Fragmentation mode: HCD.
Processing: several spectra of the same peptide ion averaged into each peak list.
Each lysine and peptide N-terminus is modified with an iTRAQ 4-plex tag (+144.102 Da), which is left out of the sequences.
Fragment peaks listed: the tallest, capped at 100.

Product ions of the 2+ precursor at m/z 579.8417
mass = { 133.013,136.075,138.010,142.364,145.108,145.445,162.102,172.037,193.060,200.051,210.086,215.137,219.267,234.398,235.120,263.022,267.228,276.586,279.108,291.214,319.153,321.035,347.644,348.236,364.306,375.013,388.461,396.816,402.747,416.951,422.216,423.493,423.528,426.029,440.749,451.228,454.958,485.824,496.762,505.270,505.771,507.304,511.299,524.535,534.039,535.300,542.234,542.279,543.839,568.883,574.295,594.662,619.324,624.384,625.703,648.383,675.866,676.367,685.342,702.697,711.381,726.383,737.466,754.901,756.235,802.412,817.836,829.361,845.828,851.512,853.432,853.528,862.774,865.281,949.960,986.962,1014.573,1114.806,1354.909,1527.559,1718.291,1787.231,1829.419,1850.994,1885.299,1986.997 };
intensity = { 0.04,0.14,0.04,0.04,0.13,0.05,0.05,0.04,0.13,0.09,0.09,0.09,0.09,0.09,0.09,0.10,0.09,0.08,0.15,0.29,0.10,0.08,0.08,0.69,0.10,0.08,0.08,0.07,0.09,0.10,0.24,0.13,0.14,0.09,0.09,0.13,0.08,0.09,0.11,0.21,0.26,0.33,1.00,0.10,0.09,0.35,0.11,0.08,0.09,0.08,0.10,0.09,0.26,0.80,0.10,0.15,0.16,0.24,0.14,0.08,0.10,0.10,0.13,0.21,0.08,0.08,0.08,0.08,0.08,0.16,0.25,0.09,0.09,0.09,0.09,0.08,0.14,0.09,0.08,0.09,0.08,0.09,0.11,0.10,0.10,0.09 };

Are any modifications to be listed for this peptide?
None to report.

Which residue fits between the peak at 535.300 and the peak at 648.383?
Gap 113.083: leucine or isoleucine (L/I), residue mass 113.084.

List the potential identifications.
YNILYGK
Reliability: almost certain

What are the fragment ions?
511.299 is y3 | 624.384 is y4 | 348.236 is y2 | 535.300 is b3 | 507.304 is a3 | 291.214 is y1 | 422.216 is b2 | 851.512 is y6 | 648.383 is b4 | 136.075 is Y immonium | 737.466 is y5 | 145.108 is cleaved tag

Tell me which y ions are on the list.
y1, y2, y3, y4, y5 and y6.

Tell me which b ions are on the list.
b2, b3 and b4.